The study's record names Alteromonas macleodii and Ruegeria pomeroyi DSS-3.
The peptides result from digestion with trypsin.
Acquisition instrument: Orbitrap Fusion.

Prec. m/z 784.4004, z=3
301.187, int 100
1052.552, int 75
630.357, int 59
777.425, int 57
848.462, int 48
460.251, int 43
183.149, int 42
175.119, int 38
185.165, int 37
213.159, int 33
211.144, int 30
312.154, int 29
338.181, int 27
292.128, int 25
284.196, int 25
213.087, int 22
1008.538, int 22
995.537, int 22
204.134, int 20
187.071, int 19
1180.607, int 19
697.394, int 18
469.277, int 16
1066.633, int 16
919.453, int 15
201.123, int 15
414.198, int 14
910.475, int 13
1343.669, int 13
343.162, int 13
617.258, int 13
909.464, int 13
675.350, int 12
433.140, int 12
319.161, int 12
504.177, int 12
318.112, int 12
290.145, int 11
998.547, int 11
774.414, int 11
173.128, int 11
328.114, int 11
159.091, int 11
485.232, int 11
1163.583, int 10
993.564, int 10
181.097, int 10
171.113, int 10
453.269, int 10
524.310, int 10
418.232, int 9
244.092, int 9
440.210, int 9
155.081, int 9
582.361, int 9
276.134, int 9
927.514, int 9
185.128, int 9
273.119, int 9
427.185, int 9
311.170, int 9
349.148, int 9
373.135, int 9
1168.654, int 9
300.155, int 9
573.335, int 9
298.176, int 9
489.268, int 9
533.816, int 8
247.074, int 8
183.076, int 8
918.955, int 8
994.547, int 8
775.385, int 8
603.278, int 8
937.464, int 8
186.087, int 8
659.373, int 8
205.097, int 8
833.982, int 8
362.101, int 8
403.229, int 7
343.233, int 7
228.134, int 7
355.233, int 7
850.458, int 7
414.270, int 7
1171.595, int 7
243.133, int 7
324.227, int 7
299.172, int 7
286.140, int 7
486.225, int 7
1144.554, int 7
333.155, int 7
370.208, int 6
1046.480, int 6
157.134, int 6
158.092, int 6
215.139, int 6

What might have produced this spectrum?
* VIAAGGIDPDVYQGFAFGIGIDR (confidence 90%)

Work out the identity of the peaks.
157.134 = int IA-CO; 158.092 = y1-NH3; 171.113 = int GI; 175.119 = y1; 185.128 = int IA; 185.165 = a2; 186.087 = int QG; 205.097 = int GF; 213.087 = int DP; 213.159 = b2; 228.134 = int GGI; 273.119 = y2-NH3; 276.134 = int GFA; 284.196 = b3; 286.140 = int GID; 290.145 = y2; 292.128 = int YQ; 299.172 = int AGGI; 312.154 = int PDV; 328.114 = int DPD; 333.155 = int QGF; 343.162 = int GGID; 349.148 = int YQG; 355.233 = b4; 403.229 = y3; 427.185 = int DPDV; 460.251 = y4; 469.277 = b6; 489.268 = y9-H2O(2+); 573.335 = y5; 582.361 = b7; 603.278 = int PDVYQ; 630.357 = y6; 697.394 = b8; 777.425 = y7; 848.462 = y8; 909.464 = b10; 910.475 = b10+i; 995.537 = y9; 1008.538 = b11; 1052.552 = y10; 1163.583 = y11-NH3; 1171.595 = b12; 1180.607 = y11; 1343.669 = y12

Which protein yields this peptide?
Phenylalanine--tRNA ligase alpha subunit (pheS, Q5LMG9, Ruegeria pomeroyi), residues 294 to 316.